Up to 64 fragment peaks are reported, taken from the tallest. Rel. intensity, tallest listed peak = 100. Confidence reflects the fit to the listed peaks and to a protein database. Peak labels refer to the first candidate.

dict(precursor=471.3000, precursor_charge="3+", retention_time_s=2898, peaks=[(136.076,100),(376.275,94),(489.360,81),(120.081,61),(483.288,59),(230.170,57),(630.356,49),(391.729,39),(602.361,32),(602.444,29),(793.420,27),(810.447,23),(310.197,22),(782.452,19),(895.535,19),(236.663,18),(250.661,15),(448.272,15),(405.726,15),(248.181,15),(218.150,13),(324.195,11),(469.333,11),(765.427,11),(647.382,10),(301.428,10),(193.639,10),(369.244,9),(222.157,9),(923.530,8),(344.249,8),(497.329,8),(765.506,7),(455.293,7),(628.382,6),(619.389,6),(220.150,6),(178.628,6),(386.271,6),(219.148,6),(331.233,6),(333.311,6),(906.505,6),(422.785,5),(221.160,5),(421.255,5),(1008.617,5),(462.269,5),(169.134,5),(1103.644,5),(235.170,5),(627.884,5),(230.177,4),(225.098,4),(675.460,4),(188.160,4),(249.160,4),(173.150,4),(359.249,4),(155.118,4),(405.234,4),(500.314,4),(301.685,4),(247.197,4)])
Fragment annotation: 376.275: y1 +K(tmt); 489.360: y2 +I; 602.444: y3 +I; 765.506: y4 +Y; 386.271: b1 +(tmt)-R; 193.639: b1(2+); 500.314: b2 +N; 250.661: b2(2+); 647.382: b3 +F; 324.195: b3(2+); 810.447: b4 +Y; 405.726: b4(2+); 923.530: b5 +I; 462.269: b5(2+); 359.249: y1-NH3; 483.288: b2-NH3; 630.356: b3-NH3; 793.420: b4-NH3; 906.505: b5-NH3; 619.389: a3; 782.452: a4; 895.535: a5; 120.081: immonium F; 136.076: immonium Y; 230.170: whole tag
Assignment: (tmt)-RNFYIIK(tmt) [uncertain, 50%] or (tmt)-RNFYLLK(tmt) [uncertain, 50%]
The sequence fits with Ile and with Leu.
Observed mass: 1410.878 Da

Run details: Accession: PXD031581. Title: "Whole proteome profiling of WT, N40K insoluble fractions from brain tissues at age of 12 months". Origin (species): Mus musculus. Conditions of this sample: run type: fraction series; material: hippocampus; time: 12 months of age; extract: RIPA-insoluble fraction (8 M urea, 2% SDS); tmt mix: wild type and N40K transgenic; fraction: 33. The enzyme used for digestion was trypsin. The fragmentation method was HCD, and the measurements were made on Q Exactive HF.